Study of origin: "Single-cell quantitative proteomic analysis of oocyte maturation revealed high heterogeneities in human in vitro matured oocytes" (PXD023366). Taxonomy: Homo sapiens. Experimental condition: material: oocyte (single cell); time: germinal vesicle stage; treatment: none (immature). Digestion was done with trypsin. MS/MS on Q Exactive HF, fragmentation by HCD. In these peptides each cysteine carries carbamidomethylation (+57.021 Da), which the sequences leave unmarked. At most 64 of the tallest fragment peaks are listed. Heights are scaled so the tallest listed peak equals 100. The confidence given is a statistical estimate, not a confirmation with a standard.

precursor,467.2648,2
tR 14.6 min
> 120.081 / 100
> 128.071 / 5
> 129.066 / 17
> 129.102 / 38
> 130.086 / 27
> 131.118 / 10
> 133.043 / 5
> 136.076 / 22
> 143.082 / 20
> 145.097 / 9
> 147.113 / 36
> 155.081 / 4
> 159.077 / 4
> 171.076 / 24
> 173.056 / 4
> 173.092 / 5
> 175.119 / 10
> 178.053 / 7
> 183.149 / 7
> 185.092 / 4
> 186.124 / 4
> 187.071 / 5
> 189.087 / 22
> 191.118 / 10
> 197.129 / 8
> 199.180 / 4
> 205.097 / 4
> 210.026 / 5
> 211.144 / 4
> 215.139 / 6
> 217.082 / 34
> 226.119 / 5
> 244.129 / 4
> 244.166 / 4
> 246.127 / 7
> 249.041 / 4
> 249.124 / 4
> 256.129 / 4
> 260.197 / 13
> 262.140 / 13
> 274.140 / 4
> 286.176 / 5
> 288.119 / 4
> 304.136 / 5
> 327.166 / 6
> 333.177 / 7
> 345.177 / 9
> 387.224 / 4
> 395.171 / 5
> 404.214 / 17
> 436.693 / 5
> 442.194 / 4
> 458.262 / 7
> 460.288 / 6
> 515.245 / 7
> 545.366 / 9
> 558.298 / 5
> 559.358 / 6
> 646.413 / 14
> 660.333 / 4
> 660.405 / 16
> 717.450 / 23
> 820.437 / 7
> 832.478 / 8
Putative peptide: TDATTAIIK (near certain)
Modifications: none | Molecular formula: C40H72N10O15 | Share of listed intensity explained: 37% | Backbone bonds with an ion: 6 of 8 | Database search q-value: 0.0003 | Measured neutral mass: 932.515 Da
Ions assigned:
> 120.081 / 100 none
> 128.071 / 5 none
> 129.066 / 17 none
> 129.102 / 38 y1-H2O
> 130.086 / 27 y1-NH3
> 131.118 / 10 none
> 133.043 / 5 none
> 136.076 / 22 none
> 143.082 / 20 none
> 145.097 / 9 none
> 147.113 / 36 y1
> 155.081 / 4 none
> 159.077 / 4 none
> 171.076 / 24 none
> 173.056 / 4 none
> 173.092 / 5 none
> 175.119 / 10 none
> 178.053 / 7 none
> 183.149 / 7 none
> 185.092 / 4 none
> 186.124 / 4 none
> 187.071 / 5 none
> 189.087 / 22 a2
> 191.118 / 10 none
> 197.129 / 8 none
> 199.180 / 4 none
> 205.097 / 4 none
> 210.026 / 5 none
> 211.144 / 4 none
> 215.139 / 6 none
> 217.082 / 34 b2
> 226.119 / 5 none
> 244.129 / 4 none
> 244.166 / 4 none
> 246.127 / 7 none
> 249.041 / 4 none
> 249.124 / 4 none
> 256.129 / 4 ATT-H2O internal
> 260.197 / 13 y2
> 262.140 / 13 none
> 274.140 / 4 ATT internal
> 286.176 / 5 TAI internal
> 288.119 / 4 b3
> 304.136 / 5 none
> 327.166 / 6 none
> 333.177 / 7 none
> 345.177 / 9 ATTA internal
> 387.224 / 4 TTAI internal
> 395.171 / 5 none
> 404.214 / 17 none
> 436.693 / 5 none
> 442.194 / 4 none
> 458.262 / 7 p-H2O 2+
> 460.288 / 6 none
> 515.245 / 7 none
> 545.366 / 9 y5
> 558.298 / 5 none
> 559.358 / 6 none
> 646.413 / 14 y6
> 660.333 / 4 none
> 660.405 / 16 none
> 717.450 / 23 y7
> 820.437 / 7 none
> 832.478 / 8 y8